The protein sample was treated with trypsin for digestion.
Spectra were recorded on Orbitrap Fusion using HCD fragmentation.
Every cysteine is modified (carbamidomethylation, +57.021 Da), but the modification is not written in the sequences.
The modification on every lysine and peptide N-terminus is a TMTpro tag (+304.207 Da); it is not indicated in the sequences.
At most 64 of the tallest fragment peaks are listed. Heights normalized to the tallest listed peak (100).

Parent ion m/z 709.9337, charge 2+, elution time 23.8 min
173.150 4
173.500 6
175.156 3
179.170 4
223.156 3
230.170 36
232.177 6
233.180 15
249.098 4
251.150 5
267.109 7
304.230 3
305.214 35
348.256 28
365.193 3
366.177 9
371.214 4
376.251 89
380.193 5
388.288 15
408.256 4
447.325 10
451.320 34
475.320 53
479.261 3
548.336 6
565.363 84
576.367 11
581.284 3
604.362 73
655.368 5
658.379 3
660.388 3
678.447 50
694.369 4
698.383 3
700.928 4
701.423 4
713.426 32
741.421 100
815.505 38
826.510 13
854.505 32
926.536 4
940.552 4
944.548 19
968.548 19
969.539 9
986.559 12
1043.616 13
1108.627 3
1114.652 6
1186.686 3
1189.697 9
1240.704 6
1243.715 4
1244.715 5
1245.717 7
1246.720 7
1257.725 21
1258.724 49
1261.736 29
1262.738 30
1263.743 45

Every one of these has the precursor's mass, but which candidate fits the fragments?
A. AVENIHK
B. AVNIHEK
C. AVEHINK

AVEHINK, option C. Matching the b and y ions to the spectrum gives 9 for A, 6 for B and 14 for C.

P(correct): 99%
Fragment matches: internal HI-CO (223.16), internal EH-H2O (249.10), internal HI (251.15), internal EH (267.11), tag ion (305.21), a(1) (348.26), internal HIN (365.19), internal VEH (366.18), b(4)++ (371.21), b(1) (376.25), internal EHI (380.19), y(4)++ (408.26), a(2) (447.33), y(1) (451.32), b(2) (475.32), internal VEHI (479.26), y(2)-NH3 (548.34), y(2) (565.36), a(3) (576.37), b(3) (604.36), y(3) (678.45), precursor-H2O++ (700.93), precursor-NH3++ (701.42), a(4) (713.43), b(4) (741.42), y(4) (815.51), a(5) (826.51), b(5) (854.51), y(5)-H2O (926.54), a(6) (940.55), y(5) (944.55), b(6) (968.55), y(6) (1043.62)